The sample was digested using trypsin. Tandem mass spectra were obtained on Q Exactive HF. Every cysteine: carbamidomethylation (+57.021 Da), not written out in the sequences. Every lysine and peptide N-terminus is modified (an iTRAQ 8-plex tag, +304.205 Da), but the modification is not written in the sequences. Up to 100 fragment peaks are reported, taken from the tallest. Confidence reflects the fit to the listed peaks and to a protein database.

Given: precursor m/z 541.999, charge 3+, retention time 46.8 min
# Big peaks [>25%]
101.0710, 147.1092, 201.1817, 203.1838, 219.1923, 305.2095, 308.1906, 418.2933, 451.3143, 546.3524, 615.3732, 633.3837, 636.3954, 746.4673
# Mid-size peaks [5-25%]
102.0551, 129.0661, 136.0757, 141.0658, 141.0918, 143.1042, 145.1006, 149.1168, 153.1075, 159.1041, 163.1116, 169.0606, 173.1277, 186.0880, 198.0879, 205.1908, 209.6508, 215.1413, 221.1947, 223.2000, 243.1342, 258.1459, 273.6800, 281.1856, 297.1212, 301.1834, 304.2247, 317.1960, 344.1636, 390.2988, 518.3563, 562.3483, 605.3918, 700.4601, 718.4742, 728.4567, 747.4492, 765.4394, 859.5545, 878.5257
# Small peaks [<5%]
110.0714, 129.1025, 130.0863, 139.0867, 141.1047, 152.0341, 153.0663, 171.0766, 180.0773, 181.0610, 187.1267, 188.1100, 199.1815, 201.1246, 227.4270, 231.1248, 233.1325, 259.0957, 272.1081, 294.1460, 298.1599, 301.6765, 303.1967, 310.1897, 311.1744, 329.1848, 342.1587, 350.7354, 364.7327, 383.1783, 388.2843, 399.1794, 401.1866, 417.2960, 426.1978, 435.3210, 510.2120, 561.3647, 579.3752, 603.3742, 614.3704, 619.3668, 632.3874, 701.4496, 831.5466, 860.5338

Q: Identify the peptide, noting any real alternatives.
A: IQSLLEGQK
How sure: confident, 99%

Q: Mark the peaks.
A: 101.0710 Q immonium; 102.0551 E immonium; 173.1277 internal SL-CO; 186.0880 internal GQ; 201.1246 internal SL; 243.1342 internal LE; 305.2095 cleaved tag; 310.1897 y3-NH3++; 390.2988 a1; 418.2933 b1; 451.3143 y1; 518.3563 a2; 546.3524 b2; 561.3647 y2-H2O; 562.3483 y2-NH3; 579.3752 y2; 605.3918 a3; 615.3732 b3-H2O; 619.3668 y3-NH3; 633.3837 b3; 636.3954 y3; 718.4742 a4; 728.4567 b4-H2O; 746.4673 b4; 765.4394 y4; 859.5545 b5; 878.5257 y5

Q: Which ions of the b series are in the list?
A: b1, b2, b3, b4 and b5.

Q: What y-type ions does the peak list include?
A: y1, y2, y3, y4 and y5.

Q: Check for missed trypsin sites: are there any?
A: No site was missed.

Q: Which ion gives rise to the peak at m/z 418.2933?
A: m/z 418.2933 corresponds to b1, i.e. the first residue (I), charge 1+.